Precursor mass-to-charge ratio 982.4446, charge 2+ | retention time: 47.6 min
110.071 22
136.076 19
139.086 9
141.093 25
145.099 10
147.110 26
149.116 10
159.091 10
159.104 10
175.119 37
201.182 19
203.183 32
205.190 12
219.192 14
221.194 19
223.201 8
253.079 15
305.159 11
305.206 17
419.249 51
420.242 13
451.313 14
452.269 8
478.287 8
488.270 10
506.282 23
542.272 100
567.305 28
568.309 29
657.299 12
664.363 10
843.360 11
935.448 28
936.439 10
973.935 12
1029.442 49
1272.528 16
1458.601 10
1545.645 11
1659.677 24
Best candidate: (itraq8)-NSWGADWGEDGYFR (very high)
Mods: an iTRAQ 8-plex tag on the N-terminus
Elemental formula: C82[13C]7H118N23[15N]O27
Calculated mass: 1962.8803 Da
Intensity explained: 53%
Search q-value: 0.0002
Protein match: Dipeptidyl peptidase 1 (C7M84_019188, A0A423SFG7)
Organism: Penaeus vannamei
Neutral mass: 1962.875 Da
Order taken from the database: G4-D6, G8-E9, G11-F13
Fragment assignments: 136.076 Imm-Y; 159.091 Imm-W; 175.119 y1; 305.159 y2-NH3; 419.249 b1; 478.287 a2; 488.270 b2-H2O; 506.282 b2; 542.272 y4; 657.299 y5; 664.363 a3; 843.360 y7; 935.448 b6; 973.935 precursor-NH3^2+; 1029.442 y8; 1272.528 y11; 1458.601 y12; 1545.645 y13

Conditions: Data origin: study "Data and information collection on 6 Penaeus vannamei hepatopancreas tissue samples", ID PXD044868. Derived from Penaeus vannamei. Conditions of this sample: material: hepatopancreas; treatment: white spot syndrome virus infection; time: 12 h post infection. The sample was digested using trypsin. The spectra were recorded on Q Exactive HF.